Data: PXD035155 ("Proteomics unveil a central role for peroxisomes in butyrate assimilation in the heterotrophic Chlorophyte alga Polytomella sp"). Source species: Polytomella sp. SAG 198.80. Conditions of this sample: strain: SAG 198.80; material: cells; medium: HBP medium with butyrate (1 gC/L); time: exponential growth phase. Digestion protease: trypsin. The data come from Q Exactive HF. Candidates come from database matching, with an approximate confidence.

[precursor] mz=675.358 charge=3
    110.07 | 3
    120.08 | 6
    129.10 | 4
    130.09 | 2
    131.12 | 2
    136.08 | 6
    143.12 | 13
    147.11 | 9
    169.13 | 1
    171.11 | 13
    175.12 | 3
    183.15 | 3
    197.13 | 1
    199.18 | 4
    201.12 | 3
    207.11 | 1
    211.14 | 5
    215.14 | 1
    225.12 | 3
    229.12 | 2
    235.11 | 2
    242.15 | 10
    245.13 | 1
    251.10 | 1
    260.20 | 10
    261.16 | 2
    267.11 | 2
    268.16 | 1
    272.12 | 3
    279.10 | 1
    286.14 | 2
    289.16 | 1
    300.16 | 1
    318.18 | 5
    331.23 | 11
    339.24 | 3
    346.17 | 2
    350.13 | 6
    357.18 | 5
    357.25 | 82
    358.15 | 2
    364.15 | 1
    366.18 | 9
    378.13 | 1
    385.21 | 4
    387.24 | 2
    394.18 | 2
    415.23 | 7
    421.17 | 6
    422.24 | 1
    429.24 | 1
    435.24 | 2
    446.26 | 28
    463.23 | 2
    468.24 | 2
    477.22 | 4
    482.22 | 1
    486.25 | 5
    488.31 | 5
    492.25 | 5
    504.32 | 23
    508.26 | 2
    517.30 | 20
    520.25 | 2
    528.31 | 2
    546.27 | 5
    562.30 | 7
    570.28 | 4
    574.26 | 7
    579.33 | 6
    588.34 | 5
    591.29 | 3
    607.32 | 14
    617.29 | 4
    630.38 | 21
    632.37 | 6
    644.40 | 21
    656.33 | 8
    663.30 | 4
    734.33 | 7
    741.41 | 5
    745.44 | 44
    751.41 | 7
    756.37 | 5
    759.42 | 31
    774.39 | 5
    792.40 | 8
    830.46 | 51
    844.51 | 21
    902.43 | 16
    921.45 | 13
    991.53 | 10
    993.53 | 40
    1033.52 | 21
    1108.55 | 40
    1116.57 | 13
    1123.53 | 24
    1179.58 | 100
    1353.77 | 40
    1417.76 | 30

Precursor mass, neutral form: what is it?
From (m/z − 1.00728) × 3 we get 2023.052 Da.

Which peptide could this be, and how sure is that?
{"IQVEHPVTEM[Oxidation]VTGVDLIK": 0.99}

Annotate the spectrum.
{"y7": 745.44, "y13": 1417.76, "y8": 844.51, "b9": 1033.52, "y6": 644.40, "b5": 607.32, "b10-CH4SO": 1116.57, "b2": 242.15, "y2": 260.20, "y1": 147.11, "a5": 579.33, "y4": 488.31, "y1-H2O": 129.10, "b2-NH3": 225.12, "H immonium": 110.07, "y1-NH3": 130.09, "b9-H2O++": 508.26}

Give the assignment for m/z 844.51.
m/z 844.51 represents y8, namely the last 8 residues (VTGVDLIK), charge 1+.

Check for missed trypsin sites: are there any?
No missed sites.